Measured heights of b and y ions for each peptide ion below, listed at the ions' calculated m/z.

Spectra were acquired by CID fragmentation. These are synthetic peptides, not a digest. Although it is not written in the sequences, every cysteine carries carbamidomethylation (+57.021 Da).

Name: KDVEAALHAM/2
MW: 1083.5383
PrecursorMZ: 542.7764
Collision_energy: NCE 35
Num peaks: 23
221.095 85 y2
244.129 83 b2
271.641 4 y5^2
272.142 8 b5^2
307.160 3 y6^2
343.198 66 b3
358.154 273 y3
364.203 11 b7^2
371.681 12 y7^2
421.215 23 y8^2
432.732 999 b8^2
468.251 650 b9^2
471.238 111 y4
472.240 111 b4
542.276 1 y5
613.313 207 y6
614.314 160 b6
727.398 627 b7
742.355 185 y7
841.424 237 y8
864.457 247 b8
935.495 21 b9
956.451 517 y9

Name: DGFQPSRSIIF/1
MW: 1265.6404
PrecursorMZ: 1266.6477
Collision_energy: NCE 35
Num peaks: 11
479.286 2 y4
635.388 4 y5
722.420 4 y6
788.369 18 b7
819.472 22 y7
875.401 13 b8
947.531 4 y8
988.485 15 b9
1094.599 12 y9
1101.569 74 b10
1151.621 999 y10

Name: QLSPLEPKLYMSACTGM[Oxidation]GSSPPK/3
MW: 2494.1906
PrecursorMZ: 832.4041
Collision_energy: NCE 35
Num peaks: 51
242.150 29 b2
244.166 21 y2
258.145 26 y5^2
329.182 75 b3
341.218 451 y3
360.173 6 y7^2
426.235 49 b4
428.250 155 y4
439.208 31 y9^2
447.258 41 b8^2
515.282 51 y5
519.223 157 y10^2
539.319 19 b5
572.304 150 y6
585.332 37 b10^2
598.258 162 y12^2
668.361 179 b6
694.368 86 b12^2
719.339 210 y7
729.887 277 b13^2
745.310 123 y14^2
776.361 559 y8
801.852 331 y15^2
860.426 105 b15^2
865.899 54 y16^2
877.408 237 y9
888.937 27 b16^2
893.509 21 b8
914.426 596 y17^2
962.454 71 b17^2
978.947 66 y18^2
1006.593 72 b9
1034.481 59 b19^2
1035.489 138 y19^2
1037.439 442 y10
1077.997 274 b20^2
1084.015 969 y20^2
1108.476 105 y11
1126.523 53 b21^2
1127.531 999 y21^2
1169.656 30 b10
1195.508 135 y12
1300.697 14 b11
1326.549 64 y13
1387.729 21 b12
1458.766 19 b13
1489.612 33 y14
1602.696 3 y15
1618.797 4 b14
1730.791 8 y16
1827.844 8 y17

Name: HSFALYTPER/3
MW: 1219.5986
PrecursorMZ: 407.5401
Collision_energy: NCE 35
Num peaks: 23
175.119 97 y1
201.111 158 y3^2
222.106 6 b4^2
225.098 74 b2
251.635 318 y4^2
278.648 86 b5^2
304.162 65 y2
333.166 381 y5^2
360.179 341 b6^2
372.167 69 b3
401.214 999 y3
425.227 97 y7^2
443.204 907 b4
459.229 10 b8^2
498.761 7 y8^2
502.262 755 y4
523.751 26 b9^2
542.277 4 y9^2
556.288 948 b5
665.325 215 y5
719.351 359 b6
778.409 2 y6
820.399 65 b7

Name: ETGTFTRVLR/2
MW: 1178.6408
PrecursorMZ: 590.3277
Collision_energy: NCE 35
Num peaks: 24
175.119 61 y1
231.098 8 b2
288.119 36 b3
288.203 36 y2
322.714 2 y5^2
387.271 65 y3
389.167 11 b4
396.248 18 y6^2
397.196 6 b7^2
446.730 15 b8^2
446.772 15 y7^2
475.283 85 y8^2
525.806 999 y9^2
536.235 4 b5
543.373 3 y4
637.283 14 b6
644.420 6 y5
791.489 11 y6
793.384 26 b7
892.452 32 b8
892.536 32 y7
949.558 12 y8
1005.536 172 b9
1050.605 1 y9

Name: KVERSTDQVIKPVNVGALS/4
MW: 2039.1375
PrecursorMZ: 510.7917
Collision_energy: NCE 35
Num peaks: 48
179.110 5 b3^2
219.134 160 y2
228.171 41 b2
234.470 18 b6^3
257.161 5 b4^2
290.171 39 y3
315.498 14 b8^3
347.193 27 y4
351.201 17 b6^2
357.213 53 b3
386.216 55 b10^3
408.714 397 b7^2
446.261 85 y5
461.265 74 b12^3
472.743 128 b8^2
494.288 288 b13^3
499.306 763 y10^2
522.278 173 b9^2
532.302 153 b14^3
548.840 35 y11^2
560.304 62 y6
561.984 32 y16^3
565.325 167 b15^3
578.820 573 b10^2
584.332 433 b16^3
600.346 84 b5
604.999 137 y17^3
612.869 176 y12^2
642.867 146 b11^2
659.372 84 y7
670.383 22 y13^2
701.394 182 b6
740.928 44 b13^2
756.425 29 y8
764.422 13 y15^2
797.949 26 b14^2
816.421 31 b7
842.473 12 y16^2
847.483 80 b15^2
875.994 69 b16^2
884.520 5 y9
911.513 999 b17^2
944.480 2 b8
956.529 7 y18^2
1043.548 10 b9
1096.672 1 y11
1156.632 18 b10
1284.727 3 b11

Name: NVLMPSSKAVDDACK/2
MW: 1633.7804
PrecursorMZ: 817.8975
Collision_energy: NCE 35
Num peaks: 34
307.143 24 y2
327.203 249 b3
378.181 67 y3
429.231 13 b8^2
458.243 82 b4
493.208 185 y4
497.237 8 y9^2
514.284 16 b10^2
555.296 38 b5
589.280 168 y11^2
608.234 57 y5
629.311 39 b12^2
642.328 60 b6
654.800 169 y12^2
707.303 47 y6
711.342 284 y13^2
729.360 59 b7
744.845 77 b14^2
760.876 104 y14^2
778.340 258 y7
857.455 48 b8
906.435 32 y8
928.492 21 b9
993.467 66 y9
1027.560 35 b10
1080.499 46 y10
1142.587 165 b11
1177.552 999 y11
1257.614 84 b12
1308.592 158 y12
1328.651 20 b13
1421.676 67 y13
1488.682 36 b14
1520.745 1 y14

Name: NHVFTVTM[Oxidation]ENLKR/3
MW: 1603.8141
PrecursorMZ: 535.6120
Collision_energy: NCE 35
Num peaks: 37
175.119 49 y1
176.092 6 b3^2
208.653 10 y3^2
252.109 276 b2
265.674 28 y4^2
300.150 9 b5^2
303.214 29 y2
330.195 24 y5^2
351.178 160 b3
400.208 20 b7^2
403.713 36 y6^2
416.298 34 y3
454.237 122 y7^2
498.246 186 b4
503.771 217 y8^2
530.341 284 y4
538.247 1 b9^2
554.295 130 y9^2
595.269 11 b10^2
599.294 29 b5
627.829 948 y10^2
651.811 16 b11^2
659.383 90 y5
677.363 999 y11^2
698.362 41 b6
715.858 19 b12^2
745.893 15 y12^2
799.410 21 b7
806.419 44 y6
907.467 41 y7
946.445 2 b8
1006.535 14 y8
1075.488 6 b9
1107.583 7 y9
1189.531 3 b10
1254.651 1 y10
1302.615 6 b11

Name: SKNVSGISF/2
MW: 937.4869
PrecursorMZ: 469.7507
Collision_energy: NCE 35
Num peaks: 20
166.086 304 y1
215.126 115 b4^2
216.134 73 b2
253.118 874 y2
287.153 4 b6^2
330.177 37 b3
343.695 15 b7^2
366.202 25 y3
387.211 127 b8^2
423.224 177 y4
426.235 16 y8^2
429.246 324 b4
510.256 275 y5
516.278 240 b5
573.299 34 b6
609.324 24 y6
686.383 999 b7
723.367 245 y7
773.415 395 b8
851.462 1 y8

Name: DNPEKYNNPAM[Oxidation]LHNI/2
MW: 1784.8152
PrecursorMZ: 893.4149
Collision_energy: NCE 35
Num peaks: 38
327.130 6 b3
383.204 101 y3
406.210 1 y7^2
431.190 2 b7^2
456.173 44 b4
463.232 2 y8^2
488.212 1 b8^2
496.288 66 y4
520.253 5 y9^2
536.738 5 b9^2
584.267 45 b5
643.323 89 y5
645.775 9 b11^2
665.832 72 y11^2
702.317 16 b12^2
714.360 55 y6
730.354 75 y12^2
747.331 280 b6
770.846 418 b13^2
778.880 652 y13^2
811.413 591 y7
827.868 499 b14^2
835.901 999 y14^2
861.374 989 b7
925.456 165 y8
975.417 282 b8
1039.499 193 y9
1072.469 19 b9
1143.506 55 b10
1202.562 302 y10
1290.542 64 b11
1330.657 71 y11
1403.626 112 b12
1459.700 13 y12
1540.685 20 b13
1556.753 14 y13
1654.728 1 b14
1670.796 1 y14

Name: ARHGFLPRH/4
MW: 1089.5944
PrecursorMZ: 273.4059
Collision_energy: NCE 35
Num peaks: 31
114.576 2 b2^2
122.406 1 b3^3
137.082 1 y3^3
141.413 3 b4^3
156.077 408 y1
183.106 171 b3^2
205.119 89 y3^2
211.617 237 b4^2
223.799 5 y5^3
228.131 75 b6^3
228.146 75 b2
242.806 17 y6^3
260.482 8 b7^3
261.661 155 y4^2
285.151 65 b5^2
288.493 84 y7^3
312.178 13 y2
312.516 999 b8^3
335.195 10 y5^2
340.526 16 y8^3
341.693 85 b6^2
363.706 137 y6^2
365.204 37 b3
390.219 8 b7^2
409.231 165 y3
422.226 23 b4
432.235 2 y7^2
468.270 1 b8^2
522.315 8 y4
569.294 8 b5
726.405 1 y6

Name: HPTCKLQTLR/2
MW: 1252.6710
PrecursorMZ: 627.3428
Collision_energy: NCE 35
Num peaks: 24
175.119 1 y1
235.119 573 b2
288.203 44 y2
312.650 1 b5^2
336.167 8 b3
369.192 4 b6^2
389.251 18 y3
433.221 5 b7^2
459.763 28 y7^2
483.745 12 b8^2
496.197 27 b4
510.287 45 y8^2
517.309 31 y4
540.287 16 b9^2
558.813 999 y9^2
630.393 12 y5
737.376 5 b6
758.488 19 y6
865.435 20 b7
918.519 132 y7
966.483 5 b8
1019.567 646 y8
1079.567 22 b9
1116.619 74 y9

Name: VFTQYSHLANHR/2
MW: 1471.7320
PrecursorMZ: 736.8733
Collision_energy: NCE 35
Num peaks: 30
247.144 56 b2
312.178 104 y2
348.192 43 b3
374.204 38 y6^2
417.720 22 y7^2
426.221 235 y3
432.206 4 b7^2
476.250 30 b4
497.258 596 y4
499.252 83 y8^2
524.267 16 b9^2
563.281 114 y9^2
581.288 6 b10^2
610.342 513 y5
613.805 828 y10^2
639.314 90 b5
649.817 33 b11^2
687.339 356 y11^2
726.346 23 b6
747.401 524 y6
834.433 999 y7
863.405 200 b7
976.489 383 b8
997.496 695 y8
1047.526 249 b9
1125.555 161 y9
1161.569 140 b10
1226.603 184 y10
1298.628 198 b11
1373.671 6 y11